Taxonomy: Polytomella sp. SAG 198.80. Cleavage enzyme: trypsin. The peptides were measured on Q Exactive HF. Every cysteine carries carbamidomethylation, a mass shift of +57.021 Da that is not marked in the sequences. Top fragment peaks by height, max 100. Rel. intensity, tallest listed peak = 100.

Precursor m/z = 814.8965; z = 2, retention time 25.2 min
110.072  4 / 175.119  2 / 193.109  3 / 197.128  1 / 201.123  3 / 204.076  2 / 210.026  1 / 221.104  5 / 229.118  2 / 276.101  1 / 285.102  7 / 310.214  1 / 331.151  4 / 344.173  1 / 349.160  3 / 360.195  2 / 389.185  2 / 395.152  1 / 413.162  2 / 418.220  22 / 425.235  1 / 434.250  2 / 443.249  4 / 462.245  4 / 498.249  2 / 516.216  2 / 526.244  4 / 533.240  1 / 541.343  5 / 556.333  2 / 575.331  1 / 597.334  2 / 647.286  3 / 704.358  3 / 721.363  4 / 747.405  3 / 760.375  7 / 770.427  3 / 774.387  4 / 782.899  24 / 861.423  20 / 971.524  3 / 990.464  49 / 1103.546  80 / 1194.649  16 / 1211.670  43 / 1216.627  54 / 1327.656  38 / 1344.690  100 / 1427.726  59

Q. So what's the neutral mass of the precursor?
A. 1627.778 Da = 2 × (m/z − 1.00728).

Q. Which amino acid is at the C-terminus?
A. Arginine [R].

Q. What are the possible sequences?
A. {"HM[Oxidation]QIIETINDGWR": "99%"}

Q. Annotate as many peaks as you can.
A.
  110.07 immonium H
  175.12 y_1
  221.10 b_2-64
  276.10 internal-M[Oxidation]Q
  285.10 b_2
  344.17 y_2-17
  349.16 b_3-64
  389.19 internal-M[Oxidation]QI
  395.15 b_3-18
  413.16 b_3
  418.22 y_3
  462.25 b_4-64
  498.25 a_4
  516.22 y_4-17
  526.24 b_4
  575.33 b_5-64
  647.29 y_5
  760.38 y_6
  782.90 parent-64(2+)
  861.42 y_7
  990.46 y_8
  1103.55 y_9
  1216.63 y_10
  1327.66 y_11-17
  1344.69 y_11
  1427.73 y_12-64

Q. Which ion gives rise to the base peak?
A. The peak at m/z 1344.690 is the ion y_11, which here means the last 11 residues (QIIETINDGWR), charge 1+.

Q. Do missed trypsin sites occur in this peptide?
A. No, none.

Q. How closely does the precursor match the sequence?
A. Theoretical m/z 814.8961; mass error +0.5 ppm.